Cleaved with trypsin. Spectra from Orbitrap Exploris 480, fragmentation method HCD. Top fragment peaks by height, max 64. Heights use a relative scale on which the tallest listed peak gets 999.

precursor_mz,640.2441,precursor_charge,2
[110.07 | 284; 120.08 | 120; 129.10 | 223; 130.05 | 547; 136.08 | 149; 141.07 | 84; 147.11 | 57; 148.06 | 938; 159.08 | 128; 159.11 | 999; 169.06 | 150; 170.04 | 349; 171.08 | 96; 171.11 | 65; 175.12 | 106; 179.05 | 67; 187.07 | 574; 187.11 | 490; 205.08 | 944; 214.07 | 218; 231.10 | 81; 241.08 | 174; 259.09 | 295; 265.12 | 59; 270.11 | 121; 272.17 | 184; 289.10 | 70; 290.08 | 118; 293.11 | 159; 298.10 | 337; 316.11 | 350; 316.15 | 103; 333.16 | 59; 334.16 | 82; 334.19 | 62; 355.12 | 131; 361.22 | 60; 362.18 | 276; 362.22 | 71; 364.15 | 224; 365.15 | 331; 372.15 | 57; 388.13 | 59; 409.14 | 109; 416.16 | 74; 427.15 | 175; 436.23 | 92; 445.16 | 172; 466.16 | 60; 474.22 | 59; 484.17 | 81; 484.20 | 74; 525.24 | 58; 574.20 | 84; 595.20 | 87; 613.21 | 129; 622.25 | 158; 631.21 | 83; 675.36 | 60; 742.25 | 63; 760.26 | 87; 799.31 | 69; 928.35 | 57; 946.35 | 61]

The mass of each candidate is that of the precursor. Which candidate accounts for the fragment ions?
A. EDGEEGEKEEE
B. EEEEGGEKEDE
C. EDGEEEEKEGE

Answer: B, EEEEGGEKEDE. Counting the matched b and y ions gives 1 for A, 6 for B and 3 for C.

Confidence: confident
Peak assignments: y1-H2O 130.05; y1 148.06; a2 231.10; b2-H2O 241.08; b2 259.09; internal EEG-H2O 298.10; internal EEG 316.11; b3 388.13; internal EEEG 445.16; b5 574.20; b6-H2O 613.21; b6 631.21; b7-H2O 742.25; b7 760.26